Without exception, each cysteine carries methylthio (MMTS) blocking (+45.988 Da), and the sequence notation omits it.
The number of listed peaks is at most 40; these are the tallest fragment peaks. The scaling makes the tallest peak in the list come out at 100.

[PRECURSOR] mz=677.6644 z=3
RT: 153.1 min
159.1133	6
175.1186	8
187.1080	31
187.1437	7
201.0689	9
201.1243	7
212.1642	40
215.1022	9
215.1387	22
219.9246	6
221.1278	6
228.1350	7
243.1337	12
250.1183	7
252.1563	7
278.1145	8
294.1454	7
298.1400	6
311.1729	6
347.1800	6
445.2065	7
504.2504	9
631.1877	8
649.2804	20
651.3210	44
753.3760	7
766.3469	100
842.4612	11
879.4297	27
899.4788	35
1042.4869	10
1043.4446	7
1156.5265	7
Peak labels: y1 at 175.1186, a2 at 215.1387, int LN at 228.1350, b2 at 243.1337, int NY-28 at 250.1183, int NY at 278.1145, y4 at 504.2504, b5 at 649.2804, y5 at 651.3210, y6 at 766.3469, y7 at 879.4297, y8 at 1042.4869, y9 at 1156.5265
Rank 1: LENYEILNYIDFNSQR [secure]
Modifications: none; Theoretical neutral mass: 2029.9745 Da; Error: -1.5 ppm; Explained intensity: 55%; Cleavages seen: 9 of 15; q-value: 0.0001; Observed mass: 2029.971 Da; Order taken from the database: L1-E2, N3-E5, N13-Q15

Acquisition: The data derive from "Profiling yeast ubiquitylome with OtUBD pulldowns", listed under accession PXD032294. The sample comes from Saccharomyces cerevisiae. Protein digestion was performed with trypsin. Mass spectrometer used: Q Exactive.